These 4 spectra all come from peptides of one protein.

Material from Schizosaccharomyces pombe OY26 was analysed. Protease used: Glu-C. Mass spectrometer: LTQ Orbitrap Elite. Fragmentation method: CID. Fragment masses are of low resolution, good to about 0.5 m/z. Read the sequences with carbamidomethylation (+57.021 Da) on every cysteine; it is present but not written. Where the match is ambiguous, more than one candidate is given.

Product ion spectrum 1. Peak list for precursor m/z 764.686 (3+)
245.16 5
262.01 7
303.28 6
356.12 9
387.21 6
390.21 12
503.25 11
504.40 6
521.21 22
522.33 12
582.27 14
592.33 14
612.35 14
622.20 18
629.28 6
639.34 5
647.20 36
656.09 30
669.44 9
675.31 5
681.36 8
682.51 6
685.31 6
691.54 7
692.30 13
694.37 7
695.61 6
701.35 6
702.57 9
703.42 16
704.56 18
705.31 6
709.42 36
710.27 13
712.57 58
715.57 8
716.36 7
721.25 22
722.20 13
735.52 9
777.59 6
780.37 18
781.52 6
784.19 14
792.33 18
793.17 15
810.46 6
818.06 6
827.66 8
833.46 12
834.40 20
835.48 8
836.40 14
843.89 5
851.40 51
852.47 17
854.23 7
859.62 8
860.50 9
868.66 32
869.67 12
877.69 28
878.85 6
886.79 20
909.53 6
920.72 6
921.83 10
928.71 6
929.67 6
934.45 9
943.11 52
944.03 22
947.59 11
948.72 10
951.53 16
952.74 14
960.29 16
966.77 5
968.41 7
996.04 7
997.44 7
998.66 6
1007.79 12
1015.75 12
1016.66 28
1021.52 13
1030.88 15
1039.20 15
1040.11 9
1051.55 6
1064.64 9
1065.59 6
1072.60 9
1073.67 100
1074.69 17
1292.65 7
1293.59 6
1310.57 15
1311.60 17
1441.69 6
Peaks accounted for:
262.01  y(2)
390.21  y(3)
622.20  y(5)
709.42  y(6)
780.37  y(7)
851.40  y(8)
1051.55  y(10)
777.59  y(15)++
1039.20  y(20)++
592.33  b(6)
854.23  b(8)
968.41  b(9)
1441.69  b(14)
792.33  b(16)++
245.16  y(2)-NH3
692.30  y(6)-NH3
834.40  y(8)-NH3
356.12  b(4)-H2O
1310.57  b(13)-H2O
656.09  b(13)-H2O++
712.57  b(14)-H2O++
943.11  b(19)-H2O++
503.25  b(5)-H2O or y(4)-H2O
521.21  y(4) or b(5)
612.35  y(12)++ or b(12)-H2O++
721.25  b(14)++ or b(7)-H2O
886.79  y(17)++ or b(18)++
710.27  y(6) isotope
781.52  y(7) isotope
835.48  y(8)-NH3 isotope
852.47  y(8) isotope
Proposed peptide: SQSAFAFDNTATSIAASTMKNE
How sure: confident

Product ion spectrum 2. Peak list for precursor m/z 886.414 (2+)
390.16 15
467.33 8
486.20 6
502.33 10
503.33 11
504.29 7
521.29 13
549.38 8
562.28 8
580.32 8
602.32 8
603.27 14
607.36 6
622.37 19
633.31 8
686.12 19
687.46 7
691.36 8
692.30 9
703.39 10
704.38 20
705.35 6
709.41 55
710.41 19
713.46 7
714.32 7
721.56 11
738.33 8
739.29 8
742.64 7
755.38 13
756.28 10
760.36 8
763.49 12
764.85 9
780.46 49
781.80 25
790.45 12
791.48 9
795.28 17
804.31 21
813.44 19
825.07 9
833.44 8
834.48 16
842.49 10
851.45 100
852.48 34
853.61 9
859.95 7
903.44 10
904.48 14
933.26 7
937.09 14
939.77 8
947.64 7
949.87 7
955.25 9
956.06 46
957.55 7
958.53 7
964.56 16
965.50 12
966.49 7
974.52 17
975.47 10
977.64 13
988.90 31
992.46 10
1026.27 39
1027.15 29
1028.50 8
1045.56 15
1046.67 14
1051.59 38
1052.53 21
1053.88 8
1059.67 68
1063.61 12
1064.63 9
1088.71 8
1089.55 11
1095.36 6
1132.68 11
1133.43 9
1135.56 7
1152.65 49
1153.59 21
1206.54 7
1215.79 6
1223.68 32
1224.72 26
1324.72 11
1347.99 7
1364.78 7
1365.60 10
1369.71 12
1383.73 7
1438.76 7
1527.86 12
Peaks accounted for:
390.16  y(3)
521.29  y(4)
622.37  y(5)
709.41  y(6)
780.46  y(7)
851.45  y(8)
964.56  y(9)
1051.59  y(10)
1152.65  y(11)
1223.68  y(12)
1324.72  y(13)
1438.76  y(14)
549.38  b(5)
992.46  b(10)
1063.61  b(11)
503.33  y(4)-H2O
691.36  y(6)-H2O
833.44  y(8)-H2O
834.48  y(8)-NH3
1135.56  y(11)-NH3
602.32  b(6)-H2O
603.27  b(6)-NH3
703.39  b(7)-H2O
704.38  b(7)-NH3
790.45  b(8)-H2O
903.44  b(9)-H2O
904.48  b(9)-NH3
974.52  b(10)-H2O
1045.56  b(11)-H2O
1132.68  b(12)-H2O
1364.78  b(14)-H2O
1365.60  b(14)-NH3
705.35  b(7)-NH3 isotope
710.41  y(6) isotope
852.48  y(8) isotope
965.50  y(9) isotope
1052.53  y(10) isotope
1064.63  b(11) isotope
1153.59  y(11) isotope
1224.72  y(12) isotope
Proposed peptide: AFDNTATSIAASTMKNE
How sure: confident

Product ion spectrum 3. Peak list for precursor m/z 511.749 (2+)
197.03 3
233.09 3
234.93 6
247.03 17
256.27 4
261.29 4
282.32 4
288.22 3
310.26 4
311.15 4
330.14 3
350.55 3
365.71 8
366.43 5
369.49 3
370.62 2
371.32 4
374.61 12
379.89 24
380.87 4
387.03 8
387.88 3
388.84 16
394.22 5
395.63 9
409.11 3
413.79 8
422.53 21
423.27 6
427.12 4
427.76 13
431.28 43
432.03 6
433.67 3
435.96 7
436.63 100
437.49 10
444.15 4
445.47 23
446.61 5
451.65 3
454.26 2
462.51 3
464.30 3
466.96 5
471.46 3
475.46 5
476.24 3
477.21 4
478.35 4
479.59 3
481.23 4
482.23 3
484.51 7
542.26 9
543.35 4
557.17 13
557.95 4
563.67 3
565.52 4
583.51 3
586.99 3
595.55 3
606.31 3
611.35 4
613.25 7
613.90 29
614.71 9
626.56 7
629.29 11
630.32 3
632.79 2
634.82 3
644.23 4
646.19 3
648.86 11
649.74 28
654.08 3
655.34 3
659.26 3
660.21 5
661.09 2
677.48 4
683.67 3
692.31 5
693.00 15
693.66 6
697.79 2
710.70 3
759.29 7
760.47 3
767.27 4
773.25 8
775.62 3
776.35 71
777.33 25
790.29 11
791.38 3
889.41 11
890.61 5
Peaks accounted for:
247.03  y(2)
394.22  y(3)
481.23  y(4)
767.27  y(7)
542.26  b(5)
629.29  b(6)
776.35  b(7)
388.84  b(7)++
889.41  b(8)
611.35  b(6)-H2O
759.29  b(7)-NH3
543.35  b(5) isotope
630.32  b(6) isotope
760.47  b(7)-NH3 isotope
777.33  b(7) isotope
890.61  b(8) isotope
Proposed peptide: VRDGNSFLD
How sure: confident

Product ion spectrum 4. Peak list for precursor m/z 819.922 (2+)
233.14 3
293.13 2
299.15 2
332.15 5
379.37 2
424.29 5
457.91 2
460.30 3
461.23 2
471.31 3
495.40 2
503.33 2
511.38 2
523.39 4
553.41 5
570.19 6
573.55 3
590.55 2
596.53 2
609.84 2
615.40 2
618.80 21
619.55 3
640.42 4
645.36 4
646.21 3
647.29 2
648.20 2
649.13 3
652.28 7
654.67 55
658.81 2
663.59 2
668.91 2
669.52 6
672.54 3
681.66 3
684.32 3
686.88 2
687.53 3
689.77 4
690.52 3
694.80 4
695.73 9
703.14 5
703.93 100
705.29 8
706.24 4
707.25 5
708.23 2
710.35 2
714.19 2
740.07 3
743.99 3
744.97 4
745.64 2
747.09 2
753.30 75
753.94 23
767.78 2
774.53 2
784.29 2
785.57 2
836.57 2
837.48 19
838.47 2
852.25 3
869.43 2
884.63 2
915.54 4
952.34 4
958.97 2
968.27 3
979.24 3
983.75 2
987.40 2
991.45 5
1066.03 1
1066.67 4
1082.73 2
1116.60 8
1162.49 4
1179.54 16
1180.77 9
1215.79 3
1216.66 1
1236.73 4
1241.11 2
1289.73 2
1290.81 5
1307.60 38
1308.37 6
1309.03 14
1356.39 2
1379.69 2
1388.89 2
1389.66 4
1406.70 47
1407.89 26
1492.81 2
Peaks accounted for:
233.14  y(2)
332.15  y(3)
460.30  y(5)
915.54  y(9)
1116.60  y(11)
424.29  b(3)
523.39  b(4)
837.48  b(7)
1179.54  b(10)
1236.73  b(11)
1307.60  b(12)
1406.70  b(13)
707.25  b(6)-NH3
1162.49  b(10)-NH3
1289.73  b(12)-H2O
1389.66  b(13)-NH3
708.23  b(6)-NH3 isotope
838.47  b(7) isotope
1407.89  b(13) isotope
Proposed peptide: YLFVSNIDNLGAVVD
How sure: confident

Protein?
Probable UTP--glucose-1-phosphate uridylyltransferase (fyu1, P78811).

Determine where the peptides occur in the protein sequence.
SQSAFAFDNTATSIAASTMKNE (15-36), AFDNTATSIAASTMKNE (20-36), VRDGNSFLD (134-142), YLFVSNIDNLGAVVD (245-259).

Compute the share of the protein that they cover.
The protein has 506 residues and they cover 46 of them (9%).